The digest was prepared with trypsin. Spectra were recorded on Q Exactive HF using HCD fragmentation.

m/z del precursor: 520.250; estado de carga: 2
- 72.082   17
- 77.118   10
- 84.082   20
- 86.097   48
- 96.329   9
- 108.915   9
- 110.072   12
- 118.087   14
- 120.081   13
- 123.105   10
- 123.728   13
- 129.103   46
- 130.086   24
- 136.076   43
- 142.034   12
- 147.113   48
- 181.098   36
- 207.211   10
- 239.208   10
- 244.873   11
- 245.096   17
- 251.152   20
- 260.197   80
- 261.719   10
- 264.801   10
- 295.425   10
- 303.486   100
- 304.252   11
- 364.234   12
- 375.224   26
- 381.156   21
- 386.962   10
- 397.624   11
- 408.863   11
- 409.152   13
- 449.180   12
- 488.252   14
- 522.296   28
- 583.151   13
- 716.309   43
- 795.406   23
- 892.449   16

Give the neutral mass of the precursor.
1038.485 Da. Working: subtract the proton mass 1.00728 from the m/z, then multiply by 2.

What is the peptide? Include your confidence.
{"M[+15.9949]PSWFDLK": "high"}

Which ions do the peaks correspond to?
imm K-NH3 (84.082), imm L/I (86.097), imm F (120.081), y1-H2O+ (129.103), y1-NH3+ (130.086), y1+ (147.113), b2-CH4SO+ (181.098), b2+ (245.096), y2+ (260.197), y3+ (375.224), int(WFD) (449.180), prec-CH4SO++ (488.252), y4+ (522.296), b6-CH4SO+ (716.309), y6+ (795.406)

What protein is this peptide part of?
palmitoyl-protein hydrolase (CG18815-RA, C0PV64), residues 62 to 69; number of other genes with the same peptide: 1.